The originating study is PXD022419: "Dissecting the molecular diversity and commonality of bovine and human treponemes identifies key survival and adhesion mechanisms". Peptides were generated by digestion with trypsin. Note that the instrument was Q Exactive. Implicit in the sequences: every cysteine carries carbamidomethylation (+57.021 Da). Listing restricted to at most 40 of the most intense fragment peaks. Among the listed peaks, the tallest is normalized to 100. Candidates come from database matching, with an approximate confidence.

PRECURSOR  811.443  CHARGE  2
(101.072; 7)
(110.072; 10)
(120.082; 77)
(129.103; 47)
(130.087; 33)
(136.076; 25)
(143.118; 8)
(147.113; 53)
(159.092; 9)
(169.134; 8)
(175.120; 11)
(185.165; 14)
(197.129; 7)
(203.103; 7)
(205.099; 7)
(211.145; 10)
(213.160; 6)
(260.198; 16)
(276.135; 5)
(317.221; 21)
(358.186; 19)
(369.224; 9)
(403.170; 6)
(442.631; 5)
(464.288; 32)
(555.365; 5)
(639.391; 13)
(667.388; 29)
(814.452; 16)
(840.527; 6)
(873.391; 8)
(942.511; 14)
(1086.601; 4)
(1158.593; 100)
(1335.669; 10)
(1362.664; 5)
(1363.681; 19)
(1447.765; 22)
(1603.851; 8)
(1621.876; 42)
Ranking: {"NSRPLVFQTDFGLK": "confident"}
PTMs: none
Theoretical neutral mass: 1620.8624 Da
Backbone bonds with an ion: 8 of 13
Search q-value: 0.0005
Protein: DNA-directed RNA polymerase subunit delta (HMPREF9195_01507, A0AA87NLR2)
Residues: 30-43
Order not fixed by the main ion series: N1-R3, P4-V6, T9-D10
Explained peaks:
1158.59  b10
120.08  immonium F
147.11  y1
129.10  y1-H2O
1621.88  prec
130.09  y1-NH3
464.29  y4
667.39  b6
317.22  y3
358.19  b3
814.45  b7
260.20  y2
185.17  internal-LV-CO
942.51  b8
639.39  a6
211.15  internal-PL
101.07  immonium Q
205.10  internal-FG
213.16  internal-LV
276.14  internal-FQ
1362.66  b12